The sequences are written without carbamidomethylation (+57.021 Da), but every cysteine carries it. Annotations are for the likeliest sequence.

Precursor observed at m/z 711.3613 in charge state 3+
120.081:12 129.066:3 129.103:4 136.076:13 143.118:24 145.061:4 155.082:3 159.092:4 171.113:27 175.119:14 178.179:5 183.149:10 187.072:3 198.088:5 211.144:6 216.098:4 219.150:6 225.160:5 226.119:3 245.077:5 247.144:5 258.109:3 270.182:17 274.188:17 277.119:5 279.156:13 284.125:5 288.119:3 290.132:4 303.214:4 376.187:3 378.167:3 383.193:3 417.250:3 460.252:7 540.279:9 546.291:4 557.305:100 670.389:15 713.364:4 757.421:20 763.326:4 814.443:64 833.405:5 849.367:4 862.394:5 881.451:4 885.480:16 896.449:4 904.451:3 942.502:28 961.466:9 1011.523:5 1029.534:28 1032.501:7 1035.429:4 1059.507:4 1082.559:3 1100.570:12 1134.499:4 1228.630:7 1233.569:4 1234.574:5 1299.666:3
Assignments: 120.081 imm(F) | 129.066 internal AG | 143.118 a2 | 145.061 internal SG | 155.082 internal PG | 171.113 b2 | 175.119 y1 | 183.149 internal LP-28 | 187.072 internal GE | 198.088 internal ASG-18 | 211.144 internal LP | 216.098 internal ASG | 219.150 internal VF-28 | 247.144 internal VF | 258.109 internal GEA | 270.182 b3 | 274.188 y2 | 277.119 internal FE | 279.156 y5^2+ | 284.125 internal PGE | 288.119 internal ETG | 376.187 internal VFE | 378.167 internal FET | 383.193 internal PGEV | 417.250 b4 | 460.252 y4 | 540.279 y5-17 | 546.291 b5 | 557.305 y5 | 670.389 y6 | 757.421 y7 | 814.443 y8 | 833.405 b8 | 885.480 y9 | 904.451 b9 | 942.502 y10 | 961.466 b10 | 1011.523 y11-18 | 1029.534 y11 | 1032.501 b11 | 1082.559 y12-18 | 1100.570 y12 | 1228.630 y14 | 1299.666 y15
Top candidate: AVVFETGEAGAASGAGSLPGEVR, probability 99%
PTMs: none; Formula: C91H146N26O33; Calculated mass: 2131.0546 Da; Matched intensity: 85%; Bonds covered: 18 of 22; Protein match: Microtubule-associated protein 1A (Map1a, Q9QYR6); Protein positions: 1090-1112; Residues whose order the peaks leave open: A1-V2, T6-E8, G20-E21

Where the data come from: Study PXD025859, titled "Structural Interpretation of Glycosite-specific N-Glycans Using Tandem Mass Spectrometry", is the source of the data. The study develops StrucGP, an algorithm for interpreting site-specific N-glycan structures on intact glycopeptides from tandem mass spectra. Intact glycopeptides from mouse brain, Drosophila cells and a mixture of four standard glycoproteins were analysed, using different combinations of desalting and enrichment columns and exoglycosidase digestions (sialidase, fucosidase, hexosaminidase, galactosidase) to validate the structure assignments. Sample details: organism: Mus musculus; material: brain; treatment: sialidase. Peptides were produced with trypsin as the protease. Data were collected with HCD fragmentation on Orbitrap Fusion Lumos.